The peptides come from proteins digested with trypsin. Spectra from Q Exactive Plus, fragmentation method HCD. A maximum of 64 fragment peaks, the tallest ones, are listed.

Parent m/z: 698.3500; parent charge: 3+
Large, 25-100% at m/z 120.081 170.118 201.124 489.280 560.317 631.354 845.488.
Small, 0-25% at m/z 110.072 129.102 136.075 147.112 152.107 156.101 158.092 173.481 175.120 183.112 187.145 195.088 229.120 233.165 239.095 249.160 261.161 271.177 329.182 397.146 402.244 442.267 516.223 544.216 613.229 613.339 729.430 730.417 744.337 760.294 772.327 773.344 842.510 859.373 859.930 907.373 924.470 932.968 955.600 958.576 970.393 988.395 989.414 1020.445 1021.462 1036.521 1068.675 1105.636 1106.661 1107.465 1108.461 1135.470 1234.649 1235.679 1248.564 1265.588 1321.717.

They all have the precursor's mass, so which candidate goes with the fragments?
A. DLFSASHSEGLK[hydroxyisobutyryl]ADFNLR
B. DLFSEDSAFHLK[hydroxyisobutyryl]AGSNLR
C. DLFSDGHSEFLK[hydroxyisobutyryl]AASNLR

Answer: C (DLFSDGHSEFLK[hydroxyisobutyryl]AASNLR).

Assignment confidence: 90%
Peak assignments: y6 = 631.354, a2 = 201.124, imm. F = 120.081, y5 = 560.317, y7 = 845.488, y4 = 489.280, b10 = 1135.470, y1 = 175.120, imm. H = 110.072, b9 = 988.395, b2 = 229.120, y11 = 1321.717, b11 = 1248.564, y8 = 958.576, y9 = 1105.636, int(LF-28) = 233.165, int(SDGH) = 397.146, int(LF) = 261.161, y16(2+) = 932.968, b9-18 = 970.393, b7 = 772.327, y2-17 = 271.177, a7 = 744.337, b8 = 859.373, y6-18 = 613.339, int(GH) = 195.088, y1-17 = 158.092, y3 = 402.244